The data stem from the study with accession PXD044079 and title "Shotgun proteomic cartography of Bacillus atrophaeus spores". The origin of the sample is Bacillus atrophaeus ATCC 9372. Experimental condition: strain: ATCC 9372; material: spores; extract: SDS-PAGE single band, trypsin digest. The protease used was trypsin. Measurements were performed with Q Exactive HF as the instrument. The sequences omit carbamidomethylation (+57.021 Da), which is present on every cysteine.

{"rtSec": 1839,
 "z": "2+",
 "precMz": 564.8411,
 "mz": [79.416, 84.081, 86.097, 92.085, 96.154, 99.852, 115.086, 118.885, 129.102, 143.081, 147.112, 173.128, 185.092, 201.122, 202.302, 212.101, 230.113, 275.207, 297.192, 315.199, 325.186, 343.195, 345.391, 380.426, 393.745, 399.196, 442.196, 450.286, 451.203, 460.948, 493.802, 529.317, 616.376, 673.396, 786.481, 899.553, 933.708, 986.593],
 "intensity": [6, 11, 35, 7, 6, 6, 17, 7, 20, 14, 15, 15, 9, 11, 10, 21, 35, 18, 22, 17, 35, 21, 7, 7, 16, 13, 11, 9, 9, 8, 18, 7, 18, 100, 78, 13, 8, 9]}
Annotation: 84.081 is K-NH3 immonium | 86.097 is L/I immonium | 115.086 is a2 | 129.102 is y1-H2O | 143.081 is b2 | 147.112 is y1 | 173.128 is internal SI-CO | 201.122 is internal SI | 212.101 is b3-H2O | 230.113 is b3 | 275.207 is y2 | 315.199 is a4 | 325.186 is b4-H2O | 343.195 is b4 | 393.745 is y8^2 | 450.286 is y9^2 | 493.802 is y10^2 | 529.317 is y11^2 | 616.376 is y6 | 673.396 is y7 | 786.481 is y8 | 986.593 is y10
Best candidate: AASIIGGANVKK
Posterior probability: 99%
Chemical formula: C49H89N15O15; Explained intensity: 78%; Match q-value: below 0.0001; Taxon: Bacillus atrophaeus; Neutral mass: 1127.668 Da